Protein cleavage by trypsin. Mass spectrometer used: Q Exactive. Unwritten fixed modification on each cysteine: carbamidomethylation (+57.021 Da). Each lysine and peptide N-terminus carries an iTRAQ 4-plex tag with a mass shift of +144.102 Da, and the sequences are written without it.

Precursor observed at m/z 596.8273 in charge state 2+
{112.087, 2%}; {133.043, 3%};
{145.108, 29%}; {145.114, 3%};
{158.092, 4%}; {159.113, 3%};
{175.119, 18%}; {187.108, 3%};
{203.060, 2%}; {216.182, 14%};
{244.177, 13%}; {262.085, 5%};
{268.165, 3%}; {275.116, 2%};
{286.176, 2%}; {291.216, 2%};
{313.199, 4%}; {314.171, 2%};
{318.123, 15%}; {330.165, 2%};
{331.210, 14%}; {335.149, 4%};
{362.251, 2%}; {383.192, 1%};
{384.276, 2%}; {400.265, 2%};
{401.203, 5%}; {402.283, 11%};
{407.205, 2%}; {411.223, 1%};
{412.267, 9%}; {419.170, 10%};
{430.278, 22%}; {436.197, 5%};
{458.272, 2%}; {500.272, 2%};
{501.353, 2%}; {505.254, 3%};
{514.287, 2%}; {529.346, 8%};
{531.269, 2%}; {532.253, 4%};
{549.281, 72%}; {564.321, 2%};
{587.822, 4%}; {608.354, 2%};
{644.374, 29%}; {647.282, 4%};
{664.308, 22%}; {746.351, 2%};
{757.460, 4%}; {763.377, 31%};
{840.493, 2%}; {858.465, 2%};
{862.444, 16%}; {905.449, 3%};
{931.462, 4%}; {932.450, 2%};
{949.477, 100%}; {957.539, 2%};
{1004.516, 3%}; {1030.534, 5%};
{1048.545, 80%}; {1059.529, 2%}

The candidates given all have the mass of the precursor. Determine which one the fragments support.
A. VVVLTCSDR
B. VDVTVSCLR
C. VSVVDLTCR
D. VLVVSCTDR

It is C, VSVVDLTCR.

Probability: 0.99
Explained peaks: 112.087 Imm-R-NH3 | 133.043 Imm-C(cam) | 145.108 cleaved tag | 158.092 y1-NH3 | 159.113 internal-SV-CO | 175.119 y1 | 187.108 internal-SV | 216.182 a1 | 244.177 b1 | 262.085 internal-TC | 268.165 internal-SVV-H2O | 286.176 internal-SVV | 313.199 b2-H2O | 314.171 internal-VVD | 318.123 y2-NH3 | 330.165 internal-DLT | 331.210 b2 | 335.149 y2 | 401.203 internal-SVVD | 402.283 a3 | 412.267 b3-H2O | 419.170 y3-NH3 | 430.278 b3 | 436.197 y3 | 501.353 a4 | 529.346 b4 | 531.269 y4-H2O | 532.253 y4-NH3 | 549.281 y4 | 587.822 p-H2O^2+ | 644.374 b5 | 647.282 y5-NH3 | 664.308 y5 | 746.351 y6-NH3 | 757.460 b6 | 763.377 y6 | 840.493 b7-H2O | 862.444 y7 | 931.462 y8-H2O | 932.450 y8-NH3 | 949.477 y8